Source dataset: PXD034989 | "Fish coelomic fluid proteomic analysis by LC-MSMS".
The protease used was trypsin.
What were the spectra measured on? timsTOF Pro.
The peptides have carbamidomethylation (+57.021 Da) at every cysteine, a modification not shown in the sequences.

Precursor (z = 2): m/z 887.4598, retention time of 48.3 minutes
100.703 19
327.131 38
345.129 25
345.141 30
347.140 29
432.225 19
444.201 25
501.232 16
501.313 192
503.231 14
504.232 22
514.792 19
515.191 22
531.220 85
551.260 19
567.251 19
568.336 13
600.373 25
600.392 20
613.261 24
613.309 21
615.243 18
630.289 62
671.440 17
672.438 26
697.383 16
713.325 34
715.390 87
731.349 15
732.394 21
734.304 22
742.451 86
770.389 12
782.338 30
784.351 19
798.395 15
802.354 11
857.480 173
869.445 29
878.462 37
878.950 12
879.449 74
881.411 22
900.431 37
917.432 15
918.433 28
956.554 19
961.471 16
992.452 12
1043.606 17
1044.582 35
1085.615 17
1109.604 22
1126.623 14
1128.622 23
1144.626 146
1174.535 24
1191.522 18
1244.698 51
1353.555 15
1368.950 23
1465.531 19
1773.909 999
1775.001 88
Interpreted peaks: b3-18 = 327.131, b3 = 345.141, y4 = 501.313, b4 = 531.220, y5 = 600.392, b5-17 = 613.261, b5 = 630.289, b6-18 = 713.325, y13^2 = 715.390, b6 = 731.349, y7 = 742.451, y8 = 857.480, precursor-18^2 = 878.462, precursor-17^2 = 878.950, b8 = 917.432, y9 = 956.554, y11-18 = 1126.623, y11 = 1144.626, b11 = 1174.535, precursor = 1773.909
Best hit: ESQWVTSVDAAVPTKR (99%)
Mods: none
Elemental formula: C77H124N22O26
Precursor error: -0.4 ppm
Matched intensity: 67%
Backbone bonds with an ion: 9 of 15
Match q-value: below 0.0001
Source protein: LOW QUALITY PROTEIN: major histocompatibility complex class I-related gene protein-like (LOC122138852, A0A9R0A8K4)
Residues: 425-440